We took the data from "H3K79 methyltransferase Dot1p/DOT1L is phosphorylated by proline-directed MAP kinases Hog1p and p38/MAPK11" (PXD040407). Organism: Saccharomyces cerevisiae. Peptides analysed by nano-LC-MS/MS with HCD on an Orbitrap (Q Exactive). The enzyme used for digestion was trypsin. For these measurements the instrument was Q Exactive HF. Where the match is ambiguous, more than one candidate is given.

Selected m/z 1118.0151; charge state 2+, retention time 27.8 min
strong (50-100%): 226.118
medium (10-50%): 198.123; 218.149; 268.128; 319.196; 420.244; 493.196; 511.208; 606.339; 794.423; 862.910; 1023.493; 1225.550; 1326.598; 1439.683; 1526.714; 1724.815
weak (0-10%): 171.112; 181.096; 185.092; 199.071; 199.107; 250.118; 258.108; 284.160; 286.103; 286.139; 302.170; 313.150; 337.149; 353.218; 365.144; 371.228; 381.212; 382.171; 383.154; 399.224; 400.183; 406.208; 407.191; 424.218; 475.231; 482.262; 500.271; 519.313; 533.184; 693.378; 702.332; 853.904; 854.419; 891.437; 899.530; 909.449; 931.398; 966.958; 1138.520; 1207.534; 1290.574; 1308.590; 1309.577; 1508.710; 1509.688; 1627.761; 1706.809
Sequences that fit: {"TN(-17.03)SPQPTSLTSDNDTSSVTTAK": "70%"}
Neutral mass: 2234.016 Da
Assignments: PQ internal (226.118) | y17 (1724.815) | y4 (420.244) | y12 (1225.550) | PTS-H2O internal (268.128) | y8 (794.423) | y15 (1526.714) | y10 (1023.493) | y17(2+) (862.910) | y6 (606.339) | y3 (319.196) | y14 (1439.683) | b5 (511.208) | PQ-CO internal (198.123) | y2 (218.149) | y7 (693.378) | y11 (1138.520) | PQPT internal (424.218) | b4-H2O (365.144) | PTS internal (286.139) | PT internal (199.107) | PT-CO internal (171.112) | y5 (519.313) | PTSLT internal (500.271) | y17-H2O (1706.809) | PTSL internal (399.224) | y17-H2O(2+) (853.904) | b3 (286.103) | PT-H2O internal (181.096) | b4 (383.154) | b2 (199.071) | y16 (1627.761) | SP internal (185.092) | a3 (258.108) | y12-H2O (1207.534) | SPQ internal (313.150) | y15-NH3 (1509.688) | y15-H2O (1508.710) | y19-NH3(2+) (966.958) | y3-NH3 (302.170)